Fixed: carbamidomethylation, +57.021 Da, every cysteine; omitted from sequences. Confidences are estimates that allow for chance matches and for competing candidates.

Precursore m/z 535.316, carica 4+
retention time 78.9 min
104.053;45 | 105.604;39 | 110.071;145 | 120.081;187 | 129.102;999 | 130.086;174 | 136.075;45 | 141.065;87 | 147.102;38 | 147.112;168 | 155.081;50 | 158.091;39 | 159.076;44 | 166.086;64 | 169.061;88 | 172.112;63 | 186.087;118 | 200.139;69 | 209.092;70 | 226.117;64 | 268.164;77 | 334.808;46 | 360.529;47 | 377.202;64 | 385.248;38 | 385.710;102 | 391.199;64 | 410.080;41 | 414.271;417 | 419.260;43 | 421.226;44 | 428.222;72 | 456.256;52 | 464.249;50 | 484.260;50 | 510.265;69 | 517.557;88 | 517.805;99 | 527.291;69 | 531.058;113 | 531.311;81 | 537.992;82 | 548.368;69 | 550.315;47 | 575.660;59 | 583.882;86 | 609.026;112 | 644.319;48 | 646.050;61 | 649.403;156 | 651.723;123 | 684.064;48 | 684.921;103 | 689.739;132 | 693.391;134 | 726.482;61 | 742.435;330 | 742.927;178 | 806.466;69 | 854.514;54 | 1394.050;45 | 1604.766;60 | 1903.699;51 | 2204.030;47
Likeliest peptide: ANKNVKDAMAKIQAKIPGLK [0.99]
Bonds covered: 13 of 19; From protein: Reticulon-4 (RTN4, Q9NQC3); Location: 1169-1188; Observed mass: 2137.235 Da
Ion assignments:
* 104.05 = imm. M
* 129.10 = y1-18
* 130.09 = y1-17
* 147.11 = y1
* 155.08 = internal PG
* 158.09 = a2
* 169.06 = b2-17
* 186.09 = b2
* 200.14 = internal AK
* 268.16 = internal IPG
* 377.20 = b7-17(2+)
* 385.71 = b7(2+)
* 414.27 = y4
* 419.26 = y8-17(2+)
* 421.23 = b8(2+)
* 428.22 = b4
* 456.26 = internal NKNV
* 510.27 = b5-17
* 517.56 = y19(4+)
* 517.81 = y19(4+) 13C
* 527.29 = b5
* 531.06 = p-17(4+)
* 531.31 = p-17(4+) 13C
* 537.99 = y15(3+)
* 548.37 = y10(2+)
* 575.66 = b16(3+)
* 583.88 = y11(2+)
* 609.03 = y17(3+)
* 649.40 = y12(2+)
* 651.72 = y18(3+)
* 684.92 = y13(2+)
* 689.74 = y19(3+)
* 726.48 = y7
* 742.44 = y14(2+)

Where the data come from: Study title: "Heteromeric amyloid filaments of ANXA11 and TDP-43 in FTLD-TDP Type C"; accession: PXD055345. Sample from Homo sapiens. Experimental condition: material: prefrontal cortex, sarkosyl-insoluble filament extract; clinical group: FTLD-TDP type C; extract: sarkosyl-insoluble, chymotrypsin digest; fraction: 5. The protein sample was treated with chymotrypsin for digestion. The instrument in this experiment was Q Exactive Plus; ions were fragmented by HCD.